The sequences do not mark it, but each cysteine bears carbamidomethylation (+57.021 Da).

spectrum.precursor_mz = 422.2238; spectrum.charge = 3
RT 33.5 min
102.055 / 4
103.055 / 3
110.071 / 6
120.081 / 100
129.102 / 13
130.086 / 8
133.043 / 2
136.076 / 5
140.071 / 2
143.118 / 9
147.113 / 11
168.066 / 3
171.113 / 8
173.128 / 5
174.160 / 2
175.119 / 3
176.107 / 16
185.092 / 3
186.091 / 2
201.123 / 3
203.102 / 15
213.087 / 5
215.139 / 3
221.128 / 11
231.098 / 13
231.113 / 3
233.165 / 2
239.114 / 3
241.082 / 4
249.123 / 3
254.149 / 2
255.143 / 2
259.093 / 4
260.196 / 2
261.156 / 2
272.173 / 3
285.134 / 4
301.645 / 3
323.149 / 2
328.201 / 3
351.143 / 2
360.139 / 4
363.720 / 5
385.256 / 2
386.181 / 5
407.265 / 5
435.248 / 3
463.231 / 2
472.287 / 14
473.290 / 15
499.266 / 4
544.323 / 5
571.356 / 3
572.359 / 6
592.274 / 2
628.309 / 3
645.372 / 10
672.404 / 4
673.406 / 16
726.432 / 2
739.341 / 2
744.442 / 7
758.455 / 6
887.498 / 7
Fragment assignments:
147.11 y1+ +K
260.20 y2+ +I
407.27 y3+ +F
544.32 y4+ +H
645.37 y5+ +T
758.46 y6+ +I
887.50 y7+ +E
249.12 b2+ +FT
129.10 y1-H2O+
130.09 y1-NH3+
435.25 y7-H2O++
231.11 b2-H2O+
221.13 a2+
203.10 internal TE-CO
213.09 internal TE-H2O
215.14 internal IT
231.10 internal TE
239.11 internal TH
241.08 internal EE-H2O
259.09 internal EE
285.13 internal HF
360.14 internal TEE
386.18 internal THF
499.27 internal ITHF
102.06 immonium E
110.07 immonium H
120.08 immonium F
Sequences that fit: {"FTEEITHFIK": "99%"}
Mods: none
Calculated monoisotopic mass: 1263.6499 Da
Precursor mass error: -0.3 ppm
Backbone bonds with an ion: 8 of 9
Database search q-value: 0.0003
Probably co-isolated: VATVSLPR [z=2] - b2+ 171.11, y1+ 175.12, y2+ 272.17, y3+ 385.26, y4+ 472.29, y5+ 571.36, y6+ 672.40

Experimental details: Biological source: Xenopus laevis. Experimental condition: material: calvaria bone (frontoparietal); time: stage NF60 (metamorphic tadpole). Proteins were subjected to digestion with trypsin. Mass spectrometer Q Exactive HF-X, fragmentation HCD.